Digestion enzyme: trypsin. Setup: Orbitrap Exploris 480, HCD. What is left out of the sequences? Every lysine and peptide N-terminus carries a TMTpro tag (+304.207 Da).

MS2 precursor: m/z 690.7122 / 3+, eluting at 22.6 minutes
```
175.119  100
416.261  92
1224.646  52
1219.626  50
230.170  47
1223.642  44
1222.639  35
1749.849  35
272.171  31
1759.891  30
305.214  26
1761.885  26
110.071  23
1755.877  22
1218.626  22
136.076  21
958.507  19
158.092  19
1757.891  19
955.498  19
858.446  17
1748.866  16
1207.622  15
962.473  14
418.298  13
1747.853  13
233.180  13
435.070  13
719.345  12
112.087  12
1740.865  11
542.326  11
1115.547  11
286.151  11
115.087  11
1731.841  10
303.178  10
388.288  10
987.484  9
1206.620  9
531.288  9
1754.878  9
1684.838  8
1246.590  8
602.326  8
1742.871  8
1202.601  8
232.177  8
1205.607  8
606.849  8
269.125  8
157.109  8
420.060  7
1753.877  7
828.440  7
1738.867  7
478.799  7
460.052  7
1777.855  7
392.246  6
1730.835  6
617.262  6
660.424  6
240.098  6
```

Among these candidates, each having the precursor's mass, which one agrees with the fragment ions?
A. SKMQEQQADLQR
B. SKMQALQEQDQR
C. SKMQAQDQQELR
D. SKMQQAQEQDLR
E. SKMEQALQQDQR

A, namely SKMQEQQADLQR.

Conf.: 99%
Explained peaks:
  175.12 y1
  303.18 y2
  416.26 y3
  531.29 y4
  602.33 y5
  858.45 y7
  987.48 y8
  1115.55 y9
  1246.59 y10
  392.25 b1
  542.33 b4^2
  606.85 b5^2
  157.11 y1-18
  158.09 y1-17
  286.15 y2-17
  112.09 imm. R-17
  305.21 tag ion